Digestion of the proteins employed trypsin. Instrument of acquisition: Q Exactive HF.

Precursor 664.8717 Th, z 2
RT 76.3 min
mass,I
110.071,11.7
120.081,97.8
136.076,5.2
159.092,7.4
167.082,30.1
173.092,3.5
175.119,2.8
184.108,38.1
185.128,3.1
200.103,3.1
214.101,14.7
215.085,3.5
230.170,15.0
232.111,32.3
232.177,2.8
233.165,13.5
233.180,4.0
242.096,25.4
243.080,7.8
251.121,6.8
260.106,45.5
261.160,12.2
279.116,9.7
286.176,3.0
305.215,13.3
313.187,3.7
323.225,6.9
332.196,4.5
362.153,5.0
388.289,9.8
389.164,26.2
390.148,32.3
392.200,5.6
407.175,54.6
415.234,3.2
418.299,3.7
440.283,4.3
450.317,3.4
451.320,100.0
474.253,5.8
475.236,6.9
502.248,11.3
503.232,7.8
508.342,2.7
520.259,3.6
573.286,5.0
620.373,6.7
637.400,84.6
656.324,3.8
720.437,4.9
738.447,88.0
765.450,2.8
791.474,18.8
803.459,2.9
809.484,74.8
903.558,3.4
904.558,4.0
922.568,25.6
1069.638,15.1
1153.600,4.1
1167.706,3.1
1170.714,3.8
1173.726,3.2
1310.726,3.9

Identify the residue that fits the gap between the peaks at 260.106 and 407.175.
Gap of 147.069 observed, consistent with residue mass 147.068 for phenylalanine (F).

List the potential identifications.
1. QMFLATWK(+304.21) (0.99)

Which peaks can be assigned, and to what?
120.081 -> imm. F, 159.092 -> imm. W, 173.092 -> int AT, 185.128 -> int LA, 232.111 -> a2, 233.165 -> int FL-CO, 242.096 -> b2-H2O, 243.080 -> b2-NH3, 251.121 -> int MF-CO, 260.106 -> b2, 261.160 -> int FL, 279.116 -> int MF, 286.176 -> int LAT, 305.215 -> cleaved tag, 332.196 -> int FLA, 389.164 -> b3-H2O, 390.148 -> b3-NH3, 392.200 -> int MFL, 407.175 -> b3, 451.320 -> y1, 502.248 -> b4-H2O, 503.232 -> b4-NH3, 520.259 -> b4, 573.286 -> b5-H2O, 620.373 -> y2-NH3, 637.400 -> y2, 720.437 -> y3-H2O, 738.447 -> y3, 791.474 -> y4-H2O, 809.484 -> y4, 904.558 -> y5-H2O, 922.568 -> y5, 1069.638 -> y6

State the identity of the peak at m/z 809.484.
The ion y4 accounts for m/z 809.484: the last 4 residues (ATWK), charge 1+.

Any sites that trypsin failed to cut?
No, none.

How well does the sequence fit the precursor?
Theory gives m/z 664.8714; the error is then +0.4 ppm.